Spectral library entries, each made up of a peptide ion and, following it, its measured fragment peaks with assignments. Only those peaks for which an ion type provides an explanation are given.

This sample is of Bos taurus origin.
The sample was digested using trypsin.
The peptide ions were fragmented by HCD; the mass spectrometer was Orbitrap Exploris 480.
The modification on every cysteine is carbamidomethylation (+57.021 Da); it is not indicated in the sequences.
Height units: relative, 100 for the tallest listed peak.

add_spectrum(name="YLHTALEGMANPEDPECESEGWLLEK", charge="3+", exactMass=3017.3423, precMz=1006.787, MZ=[110.071, 129.102, 130.086, 147.113, 159.091, 186.087, 199.108, 227.102, 258.145, 276.155, 324.120, 342.129, 387.133, 389.239, 414.213, 456.172, 502.324, 515.261, 516.176, 568.288, 586.298, 688.404, 699.383, 729.835, 738.838, 745.425, 810.414, 828.425, 874.465, 885.447, 900.390, 909.398, 961.498, 988.486, 1016.487, 1087.525, 1090.544, 1173.570, 1183.561, 1184.543, 1201.566, 1250.573, 1379.614, 1427.664, 1458.661, 1476.667, 1525.670, 1542.688, 1591.694, 1817.795], int=[16, 12, 10, 20, 10, 7, 33, 46, 18, 22, 7, 100, 13, 28, 18, 11, 27, 16, 11, 13, 27, 9, 29, 7, 48, 32, 7, 36, 13, 44, 8, 31, 33, 8, 48, 53, 20, 11, 10, 13, 68, 35, 14, 7, 7, 91, 7, 18, 27, 10], ion=["immonium H", "y1-H2O", "y1-NH3", "y1", "immonium W", "internal AN", "internal PE-CO", "internal PE", "y2-H2O", "y2", "internal PED-H2O", "internal PED", "internal PEC", "y3", "b3", "internal NPED", "y4", "b4", "internal PECE", "b5-H2O", "b5", "y5", "b6", "y12-H2O 2+", "y12 2+", "y6", "b7-H2O", "b7", "y7", "b8", "y15-H2O 2+", "y15 2+", "y8", "a9", "b9", "b10", "y9", "a11", "b11-H2O", "b11-NH3", "b11", "y10", "y11", "b13", "y12-H2O", "y12", "b14-NH3", "b14", "y13", "y15"])
Conf.: very strong, 99%

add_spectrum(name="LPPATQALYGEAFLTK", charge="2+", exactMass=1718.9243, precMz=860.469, MZ=[120.081, 129.102, 130.086, 136.076, 147.113, 183.149, 211.144, 230.150, 248.160, 266.149, 308.196, 361.244, 367.197, 469.240, 495.256, 508.312, 579.349, 582.324, 679.376, 755.400, 765.416, 794.921, 803.927, 928.477, 1041.559, 1112.599, 1240.655, 1341.699, 1359.687, 1360.690, 1412.747, 1491.786, 1509.794], int=[34, 21, 9, 26, 18, 57, 34, 6, 28, 10, 6, 11, 6, 9, 7, 7, 10, 7, 11, 11, 18, 12, 100, 21, 12, 16, 9, 13, 7, 11, 8, 6, 59], ion=["immonium F", "y1-H2O", "y1-NH3", "immonium Y", "y1", "a2", "b2", "y2-H2O", "y2", "internal PPA", "b3", "y3", "internal PPAT", "internal PATQA", "internal PPATQ", "y4", "y5", "internal PATQAL", "b7", "y14 2+", "y7", "y15-H2O 2+", "y15 2+", "y8", "y9", "y10", "y11", "y12", "b13", "b13 M+1", "y13", "y14-H2O", "y14"])
Conf.: very strong, 99%

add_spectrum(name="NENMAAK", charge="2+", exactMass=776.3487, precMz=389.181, MZ=[129.102, 130.086, 147.113, 200.139, 203.084, 216.098, 218.096, 218.150, 226.082, 227.066, 244.093, 246.090, 289.187, 317.128, 341.108, 357.122, 358.136, 375.133, 420.227, 517.245, 534.270, 645.303, 663.312], int=[72, 42, 100, 12, 5, 42, 6, 85, 20, 29, 25, 23, 72, 22, 5, 12, 7, 9, 39, 16, 46, 8, 21], ion=["y1-H2O", "y1-NH3", "y1", "y2-H2O", "internal MA", "a2", "internal NM-CO", "y2", "b2-H2O", "b2-NH3", "b2", "internal NM", "y3", "internal NMA", "b3-NH3", "internal ENM-H2O", "b3", "internal ENM", "y4", "y5-NH3", "y5", "y6-H2O", "y6"])
Conf.: very strong, 99%

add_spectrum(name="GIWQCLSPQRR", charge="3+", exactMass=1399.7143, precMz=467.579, MZ=[112.087, 143.118, 159.091, 171.113, 173.128, 175.119, 201.123, 278.669, 315.145, 322.185, 378.727, 458.747, 513.766, 514.259, 522.772, 539.305, 556.330, 607.299, 615.811, 626.335, 643.363, 739.418, 899.451, 916.479], int=[5, 86, 60, 10, 8, 21, 3, 3, 5, 5, 4, 24, 7, 37, 47, 11, 3, 8, 100, 9, 3, 5, 10, 3], ion=["immonium R-NH3", "a2", "immonium W", "b2", "internal LS-CO", "y1", "internal LS", "y4 2+", "internal WQ", "y5 2+", "y6 2+", "y7 2+", "y8-H2O 2+", "y8-NH3 2+", "y8 2+", "y4-NH3", "y4", "y9-NH3 2+", "y9 2+", "y5-NH3", "y5", "y6-NH3", "y7-NH3", "y7"])
Conf.: very strong, 99%

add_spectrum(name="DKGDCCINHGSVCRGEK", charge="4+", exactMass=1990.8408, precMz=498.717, MZ=[110.071, 129.102, 130.086, 133.043, 147.113, 167.093, 226.118, 244.128, 446.724, 515.249, 526.230, 563.756, 572.273, 628.813, 649.308, 700.314, 708.826, 780.325, 788.842, 892.432], int=[36, 100, 17, 36, 22, 10, 11, 6, 21, 18, 7, 7, 13, 8, 6, 7, 16, 6, 13, 16], ion=["immonium H", "y1-H2O", "y1-NH3", "immonium C(cam)", "y1", "y3 2+", "b2-H2O", "b2", "y8 2+", "y9 2+", "y13 3+", "y10-NH3 2+", "y10 2+", "y11 2+", "y5", "y12-NH3 2+", "y12 2+", "y13-NH3 2+", "y13 2+", "y8"])
Conf.: very strong, 99%